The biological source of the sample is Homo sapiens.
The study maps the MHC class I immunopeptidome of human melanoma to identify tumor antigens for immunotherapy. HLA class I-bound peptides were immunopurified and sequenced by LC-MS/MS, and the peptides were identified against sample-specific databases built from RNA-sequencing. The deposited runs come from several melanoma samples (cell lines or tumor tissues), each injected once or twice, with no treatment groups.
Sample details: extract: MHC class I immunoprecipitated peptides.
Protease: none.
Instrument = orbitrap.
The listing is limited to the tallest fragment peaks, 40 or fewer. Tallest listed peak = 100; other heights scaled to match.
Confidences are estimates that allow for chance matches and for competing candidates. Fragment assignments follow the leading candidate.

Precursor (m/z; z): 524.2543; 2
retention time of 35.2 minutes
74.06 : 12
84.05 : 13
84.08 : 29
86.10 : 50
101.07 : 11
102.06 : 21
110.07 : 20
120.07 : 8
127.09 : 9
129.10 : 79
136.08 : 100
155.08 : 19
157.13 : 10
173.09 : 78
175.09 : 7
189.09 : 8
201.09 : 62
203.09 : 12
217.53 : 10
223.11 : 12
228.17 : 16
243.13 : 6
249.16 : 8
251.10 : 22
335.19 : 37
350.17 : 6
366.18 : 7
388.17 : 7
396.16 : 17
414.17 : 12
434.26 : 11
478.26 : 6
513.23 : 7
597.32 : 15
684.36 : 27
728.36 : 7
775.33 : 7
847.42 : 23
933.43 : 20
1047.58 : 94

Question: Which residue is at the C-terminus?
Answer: It is threonine (T).

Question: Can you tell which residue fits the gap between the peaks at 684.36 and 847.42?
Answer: The gap amounts to 163.06; the matching residue is tyrosine (Y) at residue mass 163.06.

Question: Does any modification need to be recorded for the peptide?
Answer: Modifications to report: none.

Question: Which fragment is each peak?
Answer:
120.07 → y1 +T
335.19 → y3 +KS
434.26 → y4 +V
597.32 → y5 +Y
684.36 → y6 +S
847.42 → y7 +Y
201.09 → b2 +AE
102.06 → y1-H2O
189.09 → y2-H2O
173.09 → a2
223.11 → internal YS-CO
228.17 → internal VK
251.10 → internal YS
350.17 → internal SYV
396.16 → internal YSY-H2O
414.17 → internal YSY
478.26 → internal SYVK
513.23 → internal YSYV
74.06 → T immonium
84.05 → E-H2O immonium
84.08 → K-NH3 immonium
136.08 → Y immonium

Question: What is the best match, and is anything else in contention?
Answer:
- AEYSYVKST	99%

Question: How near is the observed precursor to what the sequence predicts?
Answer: Computed m/z 524.2533, giving +1.9 ppm error.

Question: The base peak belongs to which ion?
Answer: The peak at m/z 136.08 is Y immonium: the immonium ion of tyrosine.

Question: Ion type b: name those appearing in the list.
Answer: b2.

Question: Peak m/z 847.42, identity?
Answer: The peak at m/z 847.42 is y7: the last 7 residues (YSYVKST), charge 1+.